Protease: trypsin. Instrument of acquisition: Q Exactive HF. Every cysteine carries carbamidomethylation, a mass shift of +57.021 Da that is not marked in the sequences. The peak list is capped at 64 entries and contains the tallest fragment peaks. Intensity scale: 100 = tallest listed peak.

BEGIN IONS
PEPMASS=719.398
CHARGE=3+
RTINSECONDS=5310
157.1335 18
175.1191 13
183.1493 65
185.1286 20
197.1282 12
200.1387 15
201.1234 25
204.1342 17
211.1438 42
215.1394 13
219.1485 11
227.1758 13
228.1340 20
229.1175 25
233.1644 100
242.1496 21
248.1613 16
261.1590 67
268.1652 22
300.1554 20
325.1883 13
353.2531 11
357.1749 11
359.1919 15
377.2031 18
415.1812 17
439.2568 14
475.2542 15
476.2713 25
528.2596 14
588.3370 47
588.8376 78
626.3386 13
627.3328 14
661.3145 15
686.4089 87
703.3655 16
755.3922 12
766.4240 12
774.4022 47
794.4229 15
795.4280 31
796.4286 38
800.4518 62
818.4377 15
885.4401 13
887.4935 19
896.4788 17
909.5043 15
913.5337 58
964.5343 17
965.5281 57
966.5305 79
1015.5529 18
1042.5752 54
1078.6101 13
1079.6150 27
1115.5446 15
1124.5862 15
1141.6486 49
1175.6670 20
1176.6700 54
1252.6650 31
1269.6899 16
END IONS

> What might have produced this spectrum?
LFVDIDALQVEINPLVETK
Match probability: 0.99

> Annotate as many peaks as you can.
- y2 +TK, 248.1613
- y3 +E, 377.2031
- y4 +V, 476.2713
- y6 +PL, 686.4089
- y7 +N, 800.4518
- y8 +I, 913.5337
- y9 +E, 1042.5752
- y10 +V, 1141.6486
- y11 +Q, 1269.6899
- b2 +LF, 261.1590
- b4 +VD, 475.2542
- b5 +I, 588.3370
- b6 +D, 703.3655
- b7 +A, 774.4022
- b8 +L, 887.4935
- b9 +Q, 1015.5529
- y3-H2O, 359.1919
- y11-NH3, 1252.6650
- a2, 233.1644
- int(AL-CO), 157.1335
- int(PL-CO), 183.1493
- int(AL), 185.1286
- int(QV-CO), 200.1387
- int(DI-CO), 201.1234
- int(PL), 211.1438
- int(QV), 228.1340
- int(DI), 229.1175
- int(LQ), 242.1496
- int(IDA), 300.1554
- int(INP), 325.1883
- int(QVE), 357.1749
- int(DIDA), 415.1812
- int(PLVE), 439.2568

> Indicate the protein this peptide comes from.
Succinate--CoA ligase [GDP-forming] subunit beta, mitochondrial (100123453, A0A7M7QLG8), residues 225 to 243.

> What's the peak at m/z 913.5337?
That's y8 at m/z 913.5337, in other words the last 8 residues (INPLVETK), charge 1+.

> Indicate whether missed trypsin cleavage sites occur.
Missed cleavages: none.